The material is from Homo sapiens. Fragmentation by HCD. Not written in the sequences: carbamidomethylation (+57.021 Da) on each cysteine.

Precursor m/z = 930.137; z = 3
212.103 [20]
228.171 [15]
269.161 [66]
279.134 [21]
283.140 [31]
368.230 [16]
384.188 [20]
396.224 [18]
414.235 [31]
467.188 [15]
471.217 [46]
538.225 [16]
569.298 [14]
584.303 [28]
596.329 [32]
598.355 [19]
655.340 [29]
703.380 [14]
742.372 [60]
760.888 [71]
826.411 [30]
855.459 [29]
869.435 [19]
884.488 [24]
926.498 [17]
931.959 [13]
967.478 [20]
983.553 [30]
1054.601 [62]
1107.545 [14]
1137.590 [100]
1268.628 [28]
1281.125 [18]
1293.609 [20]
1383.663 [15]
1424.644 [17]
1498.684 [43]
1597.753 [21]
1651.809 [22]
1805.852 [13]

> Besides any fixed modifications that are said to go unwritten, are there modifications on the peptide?
The answer is no.

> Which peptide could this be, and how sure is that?
KVADALTNAVAHVDDMPNALSALSDLH, 99%

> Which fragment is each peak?
269.161: y(2) +LH | 384.188: y(3) +D | 471.217: y(4) +S | 584.303: y(5) +L | 655.340: y(6) +A | 742.372: y(7) +S | 855.459: y(8) +L | 926.498: y(9) +A | 1137.590: y(11) +PN | 569.298: y(11)^2+ | 1268.628: y(12) +M | 1383.663: y(13) +D | 1498.684: y(14) +D | 1597.753: y(15) +V | 1805.852: y(17) +AH | 1281.125: y(25)^2+ | 228.171: b(2) +KV | 414.235: b(4) +AD | 598.355: b(6) +AL | 884.488: b(9) +TNA | 983.553: b(10) +V | 1054.601: b(11) +A | 596.329: b(12)^2+ +H | 703.380: b(14)^2+ +VD | 760.888: b(15)^2+ +D | 1651.809: b(16) +M | 826.411: b(16)^2+ | 931.959: b(18)^2+ +PN | 967.478: b(19)^2+ +A | 396.224: b(4)-H2O | 212.103: int. PN | 283.140: int. PNA | 467.188: int. HVDD